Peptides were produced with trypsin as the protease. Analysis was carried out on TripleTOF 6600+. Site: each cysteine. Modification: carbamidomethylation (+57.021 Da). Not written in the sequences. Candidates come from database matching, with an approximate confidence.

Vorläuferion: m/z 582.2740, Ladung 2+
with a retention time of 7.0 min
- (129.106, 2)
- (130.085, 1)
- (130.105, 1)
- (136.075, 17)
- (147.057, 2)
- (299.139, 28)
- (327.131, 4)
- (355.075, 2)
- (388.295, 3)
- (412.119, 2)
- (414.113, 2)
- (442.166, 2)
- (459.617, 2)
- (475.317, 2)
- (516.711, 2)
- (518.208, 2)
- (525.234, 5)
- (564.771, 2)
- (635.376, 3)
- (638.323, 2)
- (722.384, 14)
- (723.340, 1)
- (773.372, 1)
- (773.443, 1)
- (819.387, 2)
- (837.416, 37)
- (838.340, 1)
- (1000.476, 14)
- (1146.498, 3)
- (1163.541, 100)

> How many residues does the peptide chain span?
Length: 9 residues.

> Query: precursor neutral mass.
That works out to 1162.533 Da: (m/z − 1.00728) × 2.

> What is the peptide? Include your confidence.
YYDSCSLKK
Certainty: 99%

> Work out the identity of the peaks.
- 388.295: y3+
- 475.317: y4+
- 722.384: y6+
- 837.416: y7+
- 1000.476: y8+
- 327.131: b2+
- 442.166: b3+
- 130.085: y1-NH3+
- 819.387: y7-H2O+
- 299.139: a2+
- 1163.541: precursor+
- 136.075: Y immonium

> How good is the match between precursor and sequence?
The calculated m/z comes out at 582.2737, for an error of +0.5 ppm.